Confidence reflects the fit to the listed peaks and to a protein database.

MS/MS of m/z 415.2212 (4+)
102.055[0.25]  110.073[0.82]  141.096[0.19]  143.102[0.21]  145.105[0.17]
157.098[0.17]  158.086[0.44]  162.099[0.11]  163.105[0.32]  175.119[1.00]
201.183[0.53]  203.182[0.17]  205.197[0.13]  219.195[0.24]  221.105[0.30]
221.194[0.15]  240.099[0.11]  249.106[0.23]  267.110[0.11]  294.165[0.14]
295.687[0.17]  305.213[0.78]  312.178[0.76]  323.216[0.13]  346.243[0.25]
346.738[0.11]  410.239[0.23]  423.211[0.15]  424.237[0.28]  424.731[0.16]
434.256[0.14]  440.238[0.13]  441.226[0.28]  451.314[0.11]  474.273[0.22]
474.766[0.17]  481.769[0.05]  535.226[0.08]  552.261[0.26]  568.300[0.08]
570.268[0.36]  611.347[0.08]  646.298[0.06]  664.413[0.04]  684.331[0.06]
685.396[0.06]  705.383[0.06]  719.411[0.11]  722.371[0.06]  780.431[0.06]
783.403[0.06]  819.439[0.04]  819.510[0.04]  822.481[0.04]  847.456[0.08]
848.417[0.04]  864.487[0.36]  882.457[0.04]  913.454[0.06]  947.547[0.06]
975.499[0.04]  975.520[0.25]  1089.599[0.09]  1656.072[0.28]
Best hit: [iTRAQ8plex]-EREQQIEEHR [99%]
PTMs: an iTRAQ 8-plex tag on the N-terminus
Explained intensity: 45%
Bonds covered: 9 of 9
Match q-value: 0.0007
From protein: Drebrin (DBN1, Q16643)
Protein positions: 227-236
Precursor neutral mass: 1656.856 Da
Explained peaks: y1 at 175.119 | immonium H at 110.073 | whole tag at 305.213 | y2 at 312.178 | y4 at 570.268 | y3 at 441.226 | b4^2 at 424.237 | y4-H2O at 552.261 | immonium E at 102.055 | b5 at 975.520 | b2^2 at 295.687 | y3-H2O at 423.211 | b1 at 434.256 | b3 at 719.411 | b4 at 847.456

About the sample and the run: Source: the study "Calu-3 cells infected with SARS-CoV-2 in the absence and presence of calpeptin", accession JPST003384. Species: Homo sapiens. The sample: strain: Calu-3; material: cells. The protease used was trypsin. MS used: TripleTOF 5600.